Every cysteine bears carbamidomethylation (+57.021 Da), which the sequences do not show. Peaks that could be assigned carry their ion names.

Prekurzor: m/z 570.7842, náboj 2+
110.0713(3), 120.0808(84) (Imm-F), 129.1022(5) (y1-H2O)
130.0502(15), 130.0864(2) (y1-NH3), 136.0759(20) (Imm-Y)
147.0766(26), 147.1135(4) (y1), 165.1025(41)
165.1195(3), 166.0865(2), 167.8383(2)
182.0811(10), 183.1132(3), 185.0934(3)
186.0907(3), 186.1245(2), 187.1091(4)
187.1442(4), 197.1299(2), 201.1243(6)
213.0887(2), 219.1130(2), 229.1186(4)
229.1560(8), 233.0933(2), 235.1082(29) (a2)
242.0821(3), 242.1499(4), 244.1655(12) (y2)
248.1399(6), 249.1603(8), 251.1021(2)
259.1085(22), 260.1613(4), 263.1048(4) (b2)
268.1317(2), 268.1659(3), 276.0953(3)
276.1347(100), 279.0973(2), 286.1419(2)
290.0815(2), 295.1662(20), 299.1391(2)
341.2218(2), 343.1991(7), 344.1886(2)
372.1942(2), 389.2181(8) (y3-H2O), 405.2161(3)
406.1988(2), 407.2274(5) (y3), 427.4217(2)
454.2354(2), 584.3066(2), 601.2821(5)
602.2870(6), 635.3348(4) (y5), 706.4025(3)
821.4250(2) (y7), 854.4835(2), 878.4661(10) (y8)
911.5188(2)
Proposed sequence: DFGSVDIYPK [likely, 75%]; else something unlisted [long shot, 25%]
Neutral mass: 1139.554 Da

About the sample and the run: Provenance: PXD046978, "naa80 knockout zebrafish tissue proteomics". Sample species: Danio rerio. Sample details: material: gut; genotype: wild type. Cleavage enzyme: trypsin. Note that the data were acquired on Orbitrap Exploris 480 with HCD fragmentation.